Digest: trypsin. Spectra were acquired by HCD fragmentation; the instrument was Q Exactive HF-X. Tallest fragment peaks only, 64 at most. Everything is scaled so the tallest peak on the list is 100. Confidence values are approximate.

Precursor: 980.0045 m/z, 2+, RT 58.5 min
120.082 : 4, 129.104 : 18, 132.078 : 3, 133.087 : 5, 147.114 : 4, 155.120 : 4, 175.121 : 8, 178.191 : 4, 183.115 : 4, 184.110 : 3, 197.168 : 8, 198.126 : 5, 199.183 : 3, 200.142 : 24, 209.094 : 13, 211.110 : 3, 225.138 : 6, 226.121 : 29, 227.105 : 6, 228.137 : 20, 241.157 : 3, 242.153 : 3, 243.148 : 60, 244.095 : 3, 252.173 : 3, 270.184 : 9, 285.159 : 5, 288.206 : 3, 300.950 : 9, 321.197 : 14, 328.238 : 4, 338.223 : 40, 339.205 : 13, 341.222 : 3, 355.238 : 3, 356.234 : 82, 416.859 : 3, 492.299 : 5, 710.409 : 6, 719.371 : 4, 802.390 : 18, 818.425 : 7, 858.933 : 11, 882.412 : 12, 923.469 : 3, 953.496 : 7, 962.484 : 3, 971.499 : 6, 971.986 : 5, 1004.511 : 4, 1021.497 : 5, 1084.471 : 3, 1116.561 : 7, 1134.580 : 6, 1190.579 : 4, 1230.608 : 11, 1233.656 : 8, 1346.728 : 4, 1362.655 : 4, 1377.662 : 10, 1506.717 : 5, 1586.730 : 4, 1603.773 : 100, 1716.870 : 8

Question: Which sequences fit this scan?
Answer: NKLPEFNYNEFAGFLR, near certain

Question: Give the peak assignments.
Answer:
Imm-F: 120.082
y(1)+: 175.121
int PE-H2O: 209.094
b(2)-H2O+: 225.138
b(2)-NH3+: 226.121
int PE: 227.105
b(2)+: 243.148
int NE: 244.095
y(2)+: 288.206
a(3)+: 328.238
b(3)-H2O+: 338.223
b(3)-NH3+: 339.205
b(3)+: 356.234
y(4)+: 492.299
y(6)+: 710.409
y(13)++: 802.390
y(14)++: 858.933
y(8)+: 953.496
prec-NH3++: 971.499
y(9)+: 1116.561
y(10)+: 1230.608
y(12)+: 1506.717
y(13)+: 1603.773
y(14)+: 1716.870

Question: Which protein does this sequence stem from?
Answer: Metaphase chromosome protein 1 (KII88_01585, A0AB35FXE0, Leuconostoc gelidum), residues 25 to 40; it is shared, with other genes numbering 1.

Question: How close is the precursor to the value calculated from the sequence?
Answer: theoretical_mz=979.9916; error=+13.2 ppm.

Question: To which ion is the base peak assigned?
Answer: m/z 1603.773: y(13)+, the last 13 residues (PEFNYNEFAGFLR), charge 1+.

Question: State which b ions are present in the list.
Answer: b2 and b3.